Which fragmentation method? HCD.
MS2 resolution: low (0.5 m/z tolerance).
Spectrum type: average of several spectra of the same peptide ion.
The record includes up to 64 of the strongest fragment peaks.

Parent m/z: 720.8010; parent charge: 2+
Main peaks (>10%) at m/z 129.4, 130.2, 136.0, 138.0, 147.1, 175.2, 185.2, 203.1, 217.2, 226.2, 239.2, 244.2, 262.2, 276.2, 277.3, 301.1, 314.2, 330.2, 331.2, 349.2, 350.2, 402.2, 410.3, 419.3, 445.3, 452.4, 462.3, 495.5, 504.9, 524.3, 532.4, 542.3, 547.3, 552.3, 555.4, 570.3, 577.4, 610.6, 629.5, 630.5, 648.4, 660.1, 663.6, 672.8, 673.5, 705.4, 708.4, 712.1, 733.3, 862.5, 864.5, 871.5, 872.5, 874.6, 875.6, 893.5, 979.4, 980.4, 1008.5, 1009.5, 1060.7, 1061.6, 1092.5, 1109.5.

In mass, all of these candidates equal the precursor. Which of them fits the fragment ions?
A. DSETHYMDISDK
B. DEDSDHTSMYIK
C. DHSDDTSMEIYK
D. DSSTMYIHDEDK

Option A, DSETHYMDISDK. Matched fragment ions of the b and y series: 18 for A, 3 for B, 6 for C and 4 for D.

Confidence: 0.99
Ions assigned: y1 +K at 147.1 | y2 +D at 262.2 | y3 +S at 349.2 | y4 +I at 462.3 | y5 +D at 577.4 | y6 +M at 708.4 | y7 +Y at 871.5 | y8 +H at 1008.5 | y8++ at 504.9 | y9 +T at 1109.5 | y9++ at 555.4 | y11++ +SE at 663.6 | b2 +DS at 203.1 | b5 +ETH at 570.3 | b6 +Y at 733.3 | b7 +M at 864.5 | b8 +D at 979.4 | b9 +I at 1092.5 | y2-H2O at 244.2 | y3-H2O at 331.2 | y4-NH3 at 445.3 | b2-H2O at 185.2 | b3-H2O at 314.2 | b5-H2O at 552.3 | a2 at 175.2 | a6 at 705.4 | p-H2O++ at 712.1 | y3 M+1 at 350.2 | y7 M+1 at 872.5 | b8 M+1 at 980.4 | y8 M+1 at 1009.5